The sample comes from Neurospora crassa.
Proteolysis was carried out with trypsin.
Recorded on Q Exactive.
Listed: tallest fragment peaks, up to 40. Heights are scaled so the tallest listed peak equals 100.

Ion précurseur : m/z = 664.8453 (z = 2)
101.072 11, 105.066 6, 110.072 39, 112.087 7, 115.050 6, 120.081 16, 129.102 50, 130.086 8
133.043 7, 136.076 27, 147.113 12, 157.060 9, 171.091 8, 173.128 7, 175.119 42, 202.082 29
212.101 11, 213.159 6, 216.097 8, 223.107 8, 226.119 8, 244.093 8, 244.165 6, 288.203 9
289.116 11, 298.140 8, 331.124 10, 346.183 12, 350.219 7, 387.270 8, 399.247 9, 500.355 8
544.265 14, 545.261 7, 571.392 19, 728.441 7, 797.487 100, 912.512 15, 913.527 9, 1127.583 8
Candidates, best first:
- SNSQDPEALVIR (prob. 0.99)
Formula: C55H93N17O21
Precursor mass error: +2.1 ppm
Explained intensity: 51%
Protein: DNAJ domain-containing protein (NCU00170, Q7RXN8)
Peaks accounted for: 101.072 is Q immonium, 112.087 is R-NH3 immonium, 175.119 is y1, 202.082 is b2, 213.159 is int. LV, 216.097 is int. SQ, 244.093 is int. QD, 288.203 is y2, 289.116 is b3, 298.140 is int. PEA, 331.124 is int. SQD, 387.270 is y3, 399.247 is y7++, 500.355 is y4, 571.392 is y5, 797.487 is y7, 912.512 is y8